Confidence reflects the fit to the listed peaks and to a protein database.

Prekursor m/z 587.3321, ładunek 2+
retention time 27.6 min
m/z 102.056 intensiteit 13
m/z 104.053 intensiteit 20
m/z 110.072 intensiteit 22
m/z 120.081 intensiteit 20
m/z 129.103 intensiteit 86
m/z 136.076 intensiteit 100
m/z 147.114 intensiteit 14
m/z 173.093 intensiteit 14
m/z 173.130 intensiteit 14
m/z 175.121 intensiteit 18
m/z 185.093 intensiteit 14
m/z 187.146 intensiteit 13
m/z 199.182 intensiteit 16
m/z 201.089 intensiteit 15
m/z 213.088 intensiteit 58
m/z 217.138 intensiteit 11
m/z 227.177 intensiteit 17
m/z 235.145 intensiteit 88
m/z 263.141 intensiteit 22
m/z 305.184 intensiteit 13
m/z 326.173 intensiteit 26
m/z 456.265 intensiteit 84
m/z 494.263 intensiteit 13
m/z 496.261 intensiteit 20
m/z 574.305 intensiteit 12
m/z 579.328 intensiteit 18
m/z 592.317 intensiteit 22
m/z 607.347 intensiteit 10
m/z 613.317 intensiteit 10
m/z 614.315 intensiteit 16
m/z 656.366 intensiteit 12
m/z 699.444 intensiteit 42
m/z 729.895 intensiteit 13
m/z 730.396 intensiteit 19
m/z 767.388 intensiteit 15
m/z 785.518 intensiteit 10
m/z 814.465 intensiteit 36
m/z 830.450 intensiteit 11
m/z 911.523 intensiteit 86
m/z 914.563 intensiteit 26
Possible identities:
#1 VYPDLPALTGK (99%)
Formula: C55H88N12O16
Calculated monoisotopic mass: 1172.6441 Da
Mass error: +4.7 ppm
Explained intensity: 63%
Backbone bonds with an ion: 5 of 10
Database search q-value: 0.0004
Source protein: CoA binding domain protein (DEACI_2544, A0A8S0W3Y1)
Residues: 63-73
Organism: Acididesulfobacillus acetoxydans
Precursor neutral mass: 1172.650 Da
Order taken from the database: V1-Y2, L5-L8, T9-G10
Identified fragments: y1 at 147.11; y3 at 305.18; y7 at 699.44; y8 at 814.47; y9 at 911.52; y9²⁺ at 456.27; b2 at 263.14; y1-H2O at 129.10; a2 at 235.15; PD-CO internal at 185.09; PD internal at 213.09; PDL internal at 326.17; PDLPA internal at 494.26; PDLPAL internal at 607.35; Y immonium at 136.08

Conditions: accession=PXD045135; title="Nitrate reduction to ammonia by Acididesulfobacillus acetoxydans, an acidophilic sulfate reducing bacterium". Organism: Acididesulfobacillus acetoxydans. Conditions of this sample: strain: DSM 29876; material: cells; medium: anoxic basal medium with glycerol and yeast extract; time: mid-exponential phase; treatment: nitrate as electron acceptor (20 mM nitrate). Enzyme: trypsin. Acquisition details: instrument Orbitrap Exploris 480, fragmentation HCD.